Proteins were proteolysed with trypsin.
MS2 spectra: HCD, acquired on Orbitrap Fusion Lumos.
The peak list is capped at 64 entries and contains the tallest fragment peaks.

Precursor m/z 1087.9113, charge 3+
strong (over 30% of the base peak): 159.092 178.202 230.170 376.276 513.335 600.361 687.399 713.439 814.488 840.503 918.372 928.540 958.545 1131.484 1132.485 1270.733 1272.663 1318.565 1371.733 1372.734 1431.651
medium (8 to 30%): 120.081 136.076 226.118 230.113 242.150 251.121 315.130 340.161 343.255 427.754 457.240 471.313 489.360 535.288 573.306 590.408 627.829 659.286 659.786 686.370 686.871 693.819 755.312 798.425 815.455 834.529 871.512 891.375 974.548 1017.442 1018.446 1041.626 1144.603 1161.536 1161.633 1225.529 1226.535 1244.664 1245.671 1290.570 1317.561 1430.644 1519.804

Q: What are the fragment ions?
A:
mz,ion
376.28,y1
513.34,y2
687.40,y4
815.46,y5
928.54,y6
1041.63,y7
1270.73,y9
343.26,b1
471.31,b2
600.36,b3
713.44,b4
814.49,b5
871.51,b6
958.55,b7
1144.60,b9
1272.66,b10
1371.73,b11
798.43,y5-NH3
1244.66,a10
315.13,internal-EGQ
120.08,immonium F
230.17,intact tag
1245.67,a10 isotope
1372.73,b11 isotope

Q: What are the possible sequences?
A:
- [+229.1629]-LQELTGSEGQVFMENVTQLLQSSHK[+229.1629] | high, 99%